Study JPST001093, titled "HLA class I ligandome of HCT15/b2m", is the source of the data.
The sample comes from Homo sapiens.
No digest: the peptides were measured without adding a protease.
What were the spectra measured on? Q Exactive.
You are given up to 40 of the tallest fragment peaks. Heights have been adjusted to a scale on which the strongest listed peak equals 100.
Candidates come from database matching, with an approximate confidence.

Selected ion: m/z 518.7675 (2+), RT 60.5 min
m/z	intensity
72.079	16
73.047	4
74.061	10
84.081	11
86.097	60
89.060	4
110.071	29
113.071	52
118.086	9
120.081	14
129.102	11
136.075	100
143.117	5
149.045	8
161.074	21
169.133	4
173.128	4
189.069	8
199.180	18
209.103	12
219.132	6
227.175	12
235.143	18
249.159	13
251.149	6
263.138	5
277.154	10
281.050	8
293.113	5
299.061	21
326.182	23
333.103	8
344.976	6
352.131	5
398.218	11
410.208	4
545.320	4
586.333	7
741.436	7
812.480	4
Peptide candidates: {"GMYVFLHAV": "99%"}
Modified residues: none
Share of listed intensity explained: 60%
Backbone bonds with an ion: 5 of 8
Protein match: ORM1-like protein 1 (ORMDL1, Q9P0S3)
Protein's organism: Homo sapiens
Precursor neutral mass: 1035.520 Da
Stretches of unproven order: G1-M2, F5-L6, H7-A8
Peak annotations:
mz,ion
136.08,immonium Y
86.10,immonium L/I
110.07,immonium H
326.18,y3
161.07,a2
235.14,int(YV-CO)
72.08,immonium V
120.08,immonium F
209.10,int(HA)
398.22,int(FLH)
118.09,y1
189.07,b2
586.33,y5
251.15,int(LH)
263.14,int(YV)
352.13,b3
410.21,int(YVF)